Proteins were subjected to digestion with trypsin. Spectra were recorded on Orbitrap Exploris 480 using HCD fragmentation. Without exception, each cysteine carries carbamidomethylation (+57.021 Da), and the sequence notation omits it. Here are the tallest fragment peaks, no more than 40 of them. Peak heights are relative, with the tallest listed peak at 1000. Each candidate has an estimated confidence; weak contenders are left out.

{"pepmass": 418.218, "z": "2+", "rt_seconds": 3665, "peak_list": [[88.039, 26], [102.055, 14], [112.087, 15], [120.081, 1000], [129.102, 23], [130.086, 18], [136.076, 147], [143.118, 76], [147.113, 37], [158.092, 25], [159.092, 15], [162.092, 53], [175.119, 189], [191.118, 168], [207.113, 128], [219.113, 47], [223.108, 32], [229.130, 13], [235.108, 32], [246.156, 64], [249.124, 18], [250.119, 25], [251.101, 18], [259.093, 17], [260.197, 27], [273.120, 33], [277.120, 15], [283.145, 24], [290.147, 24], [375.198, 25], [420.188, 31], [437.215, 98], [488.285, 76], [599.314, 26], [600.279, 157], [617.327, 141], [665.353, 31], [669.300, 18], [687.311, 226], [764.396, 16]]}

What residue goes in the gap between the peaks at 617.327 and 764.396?
Observed difference: 147.069. Matching residue: phenylalanine (F). Residue mass: 147.068.

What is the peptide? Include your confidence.
AFELAER
Estimated probability: 90%
Alternatives: AFELEAR (prob. 5%)
The order of two neighbouring residues is in doubt.

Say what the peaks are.
120.081 [immonium F], 175.119 [y1], 191.118 [a2], 617.327 [y5], 488.285 [y4], 219.113 [b2], 599.314 [y5-H2O], 158.092 [y1-NH3], 375.198 [y3], 249.124 [int(FE-CO)], 764.396 [y6], 112.087 [immonium R-NH3], 277.120 [int(FE)], 102.055 [immonium E]

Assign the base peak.
For m/z 120.081, the assignment is immonium F: the immonium ion of phenylalanine.

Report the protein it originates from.
non-specific serine/threonine protein kinase (A0A8R2MAN8), residues 561 to 567 (not unique: other genes encoding it, 1).